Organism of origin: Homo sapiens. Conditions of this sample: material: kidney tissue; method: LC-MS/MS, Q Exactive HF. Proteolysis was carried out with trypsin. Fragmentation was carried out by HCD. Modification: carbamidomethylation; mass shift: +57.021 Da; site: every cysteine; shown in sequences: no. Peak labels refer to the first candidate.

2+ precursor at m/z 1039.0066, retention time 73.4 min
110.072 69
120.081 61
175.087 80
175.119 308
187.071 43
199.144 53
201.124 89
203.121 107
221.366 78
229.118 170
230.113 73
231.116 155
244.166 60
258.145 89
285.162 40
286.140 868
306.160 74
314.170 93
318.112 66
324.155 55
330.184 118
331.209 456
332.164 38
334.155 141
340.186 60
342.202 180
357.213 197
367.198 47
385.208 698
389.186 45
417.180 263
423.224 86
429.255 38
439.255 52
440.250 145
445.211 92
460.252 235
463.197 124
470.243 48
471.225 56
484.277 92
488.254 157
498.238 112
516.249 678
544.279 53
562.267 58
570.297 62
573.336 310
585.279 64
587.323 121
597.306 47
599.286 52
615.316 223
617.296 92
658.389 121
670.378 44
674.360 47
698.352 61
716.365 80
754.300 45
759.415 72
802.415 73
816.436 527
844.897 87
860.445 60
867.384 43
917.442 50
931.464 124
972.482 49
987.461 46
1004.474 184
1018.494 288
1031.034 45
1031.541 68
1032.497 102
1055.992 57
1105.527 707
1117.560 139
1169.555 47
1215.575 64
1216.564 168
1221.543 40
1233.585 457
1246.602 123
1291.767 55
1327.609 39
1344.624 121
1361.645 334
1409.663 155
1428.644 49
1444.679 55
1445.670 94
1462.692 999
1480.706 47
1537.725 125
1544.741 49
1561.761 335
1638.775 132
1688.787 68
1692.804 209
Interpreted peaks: 1462.692 [y(13)+], 286.140 [b(3)+], 1105.527 [y(10)+], 385.208 [b(4)+], 516.249 [b(5)+], 816.436 [y(7)+], 1233.585 [y(11)+], 331.209 [y(3)+], 1561.761 [y(14)+], 1361.645 [y(12)+], 573.336 [y(5)+], 175.119 [y(1)+], 1018.494 [y(9)+], 460.252 [y(4)+], 615.316 [b(6)+], 1692.804 [y(15)+], 357.213 [a(4)+], 1216.564 [y(11)-NH3+], 488.254 [a(5)+], 231.116 [internal VM], 931.464 [y(8)+], 587.323 [a(6)+], 1344.624 [y(12)-NH3+], 330.184 [internal VVM], 498.238 [b(5)-H2O+], 203.121 [internal VM-CO], 1445.670 [y(13)-NH3+], 314.170 [internal DVV], 617.296 [y(11)++], 445.211 [internal DVVM], 258.145 [a(3)+], 201.124 [internal VT], 716.365 [b(7)+], 230.113 [internal TQ], 759.415 [y(6)+], 1215.575 [y(11)-H2O+], 698.352 [b(7)-H2O+], 1444.679 [y(13)-H2O+], 199.144 [internal VV], 972.482 [b(9)+], 1544.741 [y(14)-NH3+], 367.198 [b(4)-H2O+], 597.306 [b(6)-H2O+], 187.071 [b(2)+], 332.164 [internal MVT], 429.255 [internal VVMV]
ID: ADVVMVTQQSSDGWLEGVR
Posterior probability: 0.99
Chemical formula: C88H141N25O31S
Theoretical neutral mass: 2075.9946 Da
Mass error: +1.9 ppm
Protein: Rho guanine nucleotide exchange factor 5 (ARHGEF5, Q12774)
Precursor neutral mass: 2075.999 Da
Residues whose order the peaks leave open: A1-D2, G17-V18